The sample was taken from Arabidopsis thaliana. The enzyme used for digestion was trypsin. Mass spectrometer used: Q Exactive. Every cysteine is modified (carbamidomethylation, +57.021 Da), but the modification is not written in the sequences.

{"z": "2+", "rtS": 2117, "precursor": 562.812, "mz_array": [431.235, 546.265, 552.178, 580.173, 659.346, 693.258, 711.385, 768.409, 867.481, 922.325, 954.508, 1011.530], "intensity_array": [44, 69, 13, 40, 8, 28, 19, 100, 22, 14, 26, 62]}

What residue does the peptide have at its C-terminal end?
R, arginine.

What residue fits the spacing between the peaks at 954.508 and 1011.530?
That is a gap of 57.022, so it matches glycine (G) (residue mass 57.021).

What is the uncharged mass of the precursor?
1123.609 Da, i.e. (m/z − 1.00728) × 2.

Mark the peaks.
711.385 -> y5; 768.409 -> y6; 867.481 -> y7; 954.508 -> y8; 1011.530 -> y9

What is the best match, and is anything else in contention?
LGSVGFFLER
ID confidence: 0.99

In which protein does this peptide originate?
Phosphoglucan, water dikinase, chloroplastic (GWD3, Q6ZY51), residues 1160 to 1169; the same sequence is also encoded elsewhere (other genes: 4).

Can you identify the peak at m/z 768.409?
For m/z 768.409, the assignment is y6: the last 6 residues (GFFLER), charge 1+.

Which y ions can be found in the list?
y5, y6, y7, y8 and y9.

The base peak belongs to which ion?
m/z 768.409: y6, the last 6 residues (GFFLER), charge 1+.